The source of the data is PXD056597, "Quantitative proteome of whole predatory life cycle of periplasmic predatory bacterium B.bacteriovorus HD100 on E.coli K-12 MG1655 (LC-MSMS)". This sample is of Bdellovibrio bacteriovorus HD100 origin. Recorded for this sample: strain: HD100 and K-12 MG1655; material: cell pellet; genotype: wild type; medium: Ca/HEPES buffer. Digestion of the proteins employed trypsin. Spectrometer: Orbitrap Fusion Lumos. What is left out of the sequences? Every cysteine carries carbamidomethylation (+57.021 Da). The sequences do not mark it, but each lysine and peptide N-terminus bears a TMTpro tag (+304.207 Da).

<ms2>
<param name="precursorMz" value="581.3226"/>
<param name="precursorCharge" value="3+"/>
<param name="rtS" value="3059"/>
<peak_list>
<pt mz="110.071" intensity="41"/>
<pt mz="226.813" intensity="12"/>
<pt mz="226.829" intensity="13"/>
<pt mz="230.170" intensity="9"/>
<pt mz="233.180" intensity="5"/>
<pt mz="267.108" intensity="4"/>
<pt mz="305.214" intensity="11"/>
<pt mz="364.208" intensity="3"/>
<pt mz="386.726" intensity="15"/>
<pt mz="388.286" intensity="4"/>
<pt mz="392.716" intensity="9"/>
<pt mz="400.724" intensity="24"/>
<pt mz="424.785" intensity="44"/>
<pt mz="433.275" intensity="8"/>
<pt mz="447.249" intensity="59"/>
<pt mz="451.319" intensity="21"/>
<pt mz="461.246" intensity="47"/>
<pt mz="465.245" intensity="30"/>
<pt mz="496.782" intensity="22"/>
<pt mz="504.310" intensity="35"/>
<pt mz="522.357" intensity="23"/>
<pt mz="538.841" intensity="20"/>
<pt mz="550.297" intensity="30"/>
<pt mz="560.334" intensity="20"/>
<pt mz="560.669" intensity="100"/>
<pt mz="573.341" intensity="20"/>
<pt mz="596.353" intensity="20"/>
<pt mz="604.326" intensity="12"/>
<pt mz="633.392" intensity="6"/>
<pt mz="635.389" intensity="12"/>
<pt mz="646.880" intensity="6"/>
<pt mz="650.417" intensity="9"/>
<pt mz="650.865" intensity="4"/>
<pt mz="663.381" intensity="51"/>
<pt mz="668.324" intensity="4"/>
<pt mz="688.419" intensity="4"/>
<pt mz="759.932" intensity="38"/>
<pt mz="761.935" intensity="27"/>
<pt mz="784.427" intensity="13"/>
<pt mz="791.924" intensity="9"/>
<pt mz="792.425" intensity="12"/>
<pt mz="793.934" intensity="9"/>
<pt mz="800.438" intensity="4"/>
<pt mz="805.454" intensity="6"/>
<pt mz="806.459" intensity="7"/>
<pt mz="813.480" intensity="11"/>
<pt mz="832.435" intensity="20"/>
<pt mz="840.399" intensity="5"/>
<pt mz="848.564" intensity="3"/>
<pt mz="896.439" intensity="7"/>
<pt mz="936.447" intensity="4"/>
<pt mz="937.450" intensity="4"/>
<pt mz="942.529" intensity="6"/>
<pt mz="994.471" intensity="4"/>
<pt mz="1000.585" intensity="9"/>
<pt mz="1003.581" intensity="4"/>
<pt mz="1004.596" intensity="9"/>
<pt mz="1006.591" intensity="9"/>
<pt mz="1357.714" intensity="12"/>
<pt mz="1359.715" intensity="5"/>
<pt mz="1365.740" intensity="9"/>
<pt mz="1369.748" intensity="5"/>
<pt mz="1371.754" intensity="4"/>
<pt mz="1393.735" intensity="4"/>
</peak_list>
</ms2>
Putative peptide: MNIHEYQAK
Probability correct: 0.50
Also possible: MNLHEYQAK, probability 0.50
Assigned peaks under the best match: 110.071: imm H, 305.214: intact tag, 400.724: b4^2, 451.319: y1, 465.245: b5^2, 522.357: y2, 550.297: b2, 633.392: y3-NH3, 635.389: a3, 650.417: y3, 663.381: b3, 800.438: b4, 813.480: y4, 942.529: y5